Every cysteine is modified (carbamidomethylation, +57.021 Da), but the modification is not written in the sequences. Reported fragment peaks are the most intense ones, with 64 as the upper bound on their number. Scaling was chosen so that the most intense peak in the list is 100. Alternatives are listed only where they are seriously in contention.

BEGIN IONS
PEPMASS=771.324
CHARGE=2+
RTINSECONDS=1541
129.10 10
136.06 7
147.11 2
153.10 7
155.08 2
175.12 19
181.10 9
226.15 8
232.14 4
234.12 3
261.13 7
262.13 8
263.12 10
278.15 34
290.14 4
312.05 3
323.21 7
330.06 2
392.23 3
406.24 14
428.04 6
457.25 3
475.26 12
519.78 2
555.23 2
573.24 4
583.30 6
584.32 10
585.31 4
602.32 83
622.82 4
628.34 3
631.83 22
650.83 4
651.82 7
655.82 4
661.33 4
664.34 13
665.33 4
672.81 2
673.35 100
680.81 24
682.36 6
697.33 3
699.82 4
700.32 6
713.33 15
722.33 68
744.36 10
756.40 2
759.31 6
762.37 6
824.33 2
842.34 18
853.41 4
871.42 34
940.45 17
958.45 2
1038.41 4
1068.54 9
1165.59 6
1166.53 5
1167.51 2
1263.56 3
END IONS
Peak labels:
175.12 → y1 +R
290.14 → y2 +D
602.32 → y5 +PSK
871.42 → y8 +PGD
1038.41 → y9 +S(+79.97)
1166.53 → y10 +K
680.81 → y12++ +PP
584.32 → y5-H2O
700.32 → y6-NH3
853.41 → y8-H2O
940.45 → y9-H3PO4
1068.54 → y10-H3PO4
1165.59 → y11-H3PO4
583.30 → y11-H3PO4++
631.83 → y12-H3PO4++
181.10 → b2-H3PO4
278.15 → b3-H3PO4
406.24 → b4-H3PO4
573.24 → b5-H3PO4
842.34 → b8-H3PO4
722.33 → prec-H3PO4++
155.08 → PG internal
226.15 → PK internal
323.21 → PPK internal
Peptide call: T(+79.97)PPKS(+79.97)PGDPSKDR - secure, 99%
Mods: phosphorylation on T1 and phosphorylation on S5
Share of listed intensity explained: 58%
Neutral mass: 1540.633 Da
Order not shown by the fragments: P6-D8, P9-K11

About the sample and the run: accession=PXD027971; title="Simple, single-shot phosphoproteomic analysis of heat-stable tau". The study covers Macaca mulatta and Rattus norvegicus. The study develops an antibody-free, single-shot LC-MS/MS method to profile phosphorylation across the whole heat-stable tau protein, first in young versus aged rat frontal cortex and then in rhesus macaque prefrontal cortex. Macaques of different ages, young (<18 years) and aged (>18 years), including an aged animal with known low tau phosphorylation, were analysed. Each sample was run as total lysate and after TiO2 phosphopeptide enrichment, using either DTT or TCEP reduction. Sample conditions: material: dorsolateral prefrontal cortex; time: 25.3 years of age; age group: aged; extract: heat-stable fraction, TiO2 phosphopeptide enrichment. For digestion, trypsin was used. MS used: Q Exactive.